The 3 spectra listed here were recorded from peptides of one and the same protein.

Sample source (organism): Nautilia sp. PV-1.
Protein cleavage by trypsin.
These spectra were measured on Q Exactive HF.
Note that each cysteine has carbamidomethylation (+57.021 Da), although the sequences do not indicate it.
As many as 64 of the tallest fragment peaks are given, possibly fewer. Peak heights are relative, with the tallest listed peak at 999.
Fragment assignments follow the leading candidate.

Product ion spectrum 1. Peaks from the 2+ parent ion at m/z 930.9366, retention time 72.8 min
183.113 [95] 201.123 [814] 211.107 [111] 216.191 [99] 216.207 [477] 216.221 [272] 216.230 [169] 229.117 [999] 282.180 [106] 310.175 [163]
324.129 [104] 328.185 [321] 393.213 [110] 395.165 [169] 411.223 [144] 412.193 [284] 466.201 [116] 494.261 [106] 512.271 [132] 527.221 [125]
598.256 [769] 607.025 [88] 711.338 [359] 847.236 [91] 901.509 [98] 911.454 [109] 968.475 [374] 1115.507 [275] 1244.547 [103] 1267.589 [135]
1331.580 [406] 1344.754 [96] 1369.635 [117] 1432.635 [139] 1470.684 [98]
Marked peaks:
b2	229.117
a2	201.123
y6	598.256
y13	1331.580
y10	968.475
y7	711.338
b3	328.185
y4	412.193
y11	1115.507
y4-NH3	395.165
b3-H2O	310.175
b4-H2O	411.223
y14	1432.635
y13-CH4SO	1267.589
b5-H2O	512.271
y5	527.221
b2-H2O	211.107
y9	911.454
internal ADH	324.129
y12	1244.547
Possible peptides: {"EVVTTSEM[Oxidation]GSLIADHAAN": 0.99}

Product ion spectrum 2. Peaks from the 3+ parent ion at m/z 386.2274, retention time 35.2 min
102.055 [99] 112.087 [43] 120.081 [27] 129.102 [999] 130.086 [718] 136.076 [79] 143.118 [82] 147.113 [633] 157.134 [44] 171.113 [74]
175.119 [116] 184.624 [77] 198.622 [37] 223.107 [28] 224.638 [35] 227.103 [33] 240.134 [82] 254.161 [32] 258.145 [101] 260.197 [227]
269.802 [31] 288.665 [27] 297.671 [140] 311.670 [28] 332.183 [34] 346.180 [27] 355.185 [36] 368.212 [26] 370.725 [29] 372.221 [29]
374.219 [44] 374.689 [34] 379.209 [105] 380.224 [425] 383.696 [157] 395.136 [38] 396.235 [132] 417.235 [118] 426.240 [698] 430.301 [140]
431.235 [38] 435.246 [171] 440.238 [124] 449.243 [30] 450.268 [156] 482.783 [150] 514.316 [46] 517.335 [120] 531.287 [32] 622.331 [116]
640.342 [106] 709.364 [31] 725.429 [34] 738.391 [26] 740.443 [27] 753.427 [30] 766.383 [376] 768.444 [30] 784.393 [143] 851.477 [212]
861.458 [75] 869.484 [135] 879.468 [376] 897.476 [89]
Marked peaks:
y1-H2O	129.102
y1-NH3	130.086
y1	147.113
p-H2O+++	380.224
b7-H2O	766.383
b8-H2O	879.468
y2	260.197
b7-H2O++	383.696
y8++	450.268
b7	784.393
y4	430.301
a8	869.484
b3-H2O	396.235
b8-H2O++	440.238
y5	517.335
b5-H2O	622.331
b5	640.342
b2	258.145
a1	102.055
b8	897.476
internal GL-CO	143.118
b2-H2O	240.134
internal GL	171.113
y9++	514.316
imm. R-NH3	112.087
b3-H2O++	198.622
b6-H2O++	355.185
internal PE	227.103
internal RP	254.161
b6-H2O	709.364
b8++	449.243
y7++	372.221
b5-H2O++	311.670
Possible peptides: {"EKRPESGLLK": 0.99}

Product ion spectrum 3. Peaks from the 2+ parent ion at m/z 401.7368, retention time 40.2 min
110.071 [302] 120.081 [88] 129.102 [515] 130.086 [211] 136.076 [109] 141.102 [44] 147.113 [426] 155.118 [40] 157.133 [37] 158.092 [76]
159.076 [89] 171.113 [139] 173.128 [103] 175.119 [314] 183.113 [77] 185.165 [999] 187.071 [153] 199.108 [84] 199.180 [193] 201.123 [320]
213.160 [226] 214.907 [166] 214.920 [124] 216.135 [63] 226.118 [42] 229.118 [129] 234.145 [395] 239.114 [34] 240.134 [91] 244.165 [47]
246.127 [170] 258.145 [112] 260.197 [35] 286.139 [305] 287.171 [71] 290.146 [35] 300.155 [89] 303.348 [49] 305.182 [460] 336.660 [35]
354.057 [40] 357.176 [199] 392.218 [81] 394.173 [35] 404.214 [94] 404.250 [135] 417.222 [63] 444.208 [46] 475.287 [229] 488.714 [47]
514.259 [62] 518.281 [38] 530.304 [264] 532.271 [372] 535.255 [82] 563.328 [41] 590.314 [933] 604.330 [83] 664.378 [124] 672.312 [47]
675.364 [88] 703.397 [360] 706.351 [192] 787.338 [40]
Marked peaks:
a2	185.165
y6	590.314
y1-H2O	129.102
y3	305.182
y1	147.113
y2	234.145
y7	703.397
internal LD-CO	201.123
internal DAV	286.139
y5	475.287
b2	213.160
y1-NH3	130.086
internal DAVA	357.176
internal DA	187.071
internal AV	171.113
y4	404.250
internal LD	229.118
internal VAS	258.145
internal VAS-H2O	240.134
internal AS	159.076
internal LDA	300.155
y3-H2O	287.171
y2-H2O	216.135
Possible peptides: {"VLDAVASK": 0.99}

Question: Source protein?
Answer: 3-isopropylmalate dehydrogenase (leuB, B9L5K3, Nautilia profundicola).

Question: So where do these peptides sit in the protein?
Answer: VLDAVASK (25-32), EKRPESGLLK (86-95), EVVTTSEMGSLIADHAAN (337-354).

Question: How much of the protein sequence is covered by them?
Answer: Covered: 36 of 354 residues = 10%.